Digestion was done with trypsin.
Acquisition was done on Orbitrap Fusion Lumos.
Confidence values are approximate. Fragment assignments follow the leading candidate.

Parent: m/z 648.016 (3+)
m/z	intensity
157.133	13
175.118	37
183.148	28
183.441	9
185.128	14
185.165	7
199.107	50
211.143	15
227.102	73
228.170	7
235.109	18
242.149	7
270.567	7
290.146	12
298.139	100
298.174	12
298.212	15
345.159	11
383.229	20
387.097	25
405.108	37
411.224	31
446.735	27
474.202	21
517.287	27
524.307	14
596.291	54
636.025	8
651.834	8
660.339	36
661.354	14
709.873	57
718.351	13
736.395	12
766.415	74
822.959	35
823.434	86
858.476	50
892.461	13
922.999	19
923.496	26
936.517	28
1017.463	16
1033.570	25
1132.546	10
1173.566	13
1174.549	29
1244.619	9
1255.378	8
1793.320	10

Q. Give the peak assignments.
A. 175.118 is y1; 290.146 is y2; 892.461 is y7; 446.735 is y7^2; 596.291 is y10^2; 660.339 is y11^2; 709.873 is y12^2; 766.415 is y13^2; 822.959 is y14^2; 858.476 is y15^2; 922.999 is y16^2; 227.102 is b2; 298.139 is b3; 411.224 is b4; 524.307 is b5; 1173.566 is y10-H2O; 1174.549 is y10-NH3; 517.287 is b10-NH3^2; 199.107 is a2; 383.229 is a4; 157.133 is int AI-CO; 185.128 is int AI; 228.170 is int VK; 298.212 is int AII; 923.496 is y16^2+i

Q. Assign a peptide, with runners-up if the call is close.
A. PEAIIVKPSDIFGREDR 0.99

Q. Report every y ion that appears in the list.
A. y1, y2, y7, y10, y11, y12, y13, y14, y15 and y16.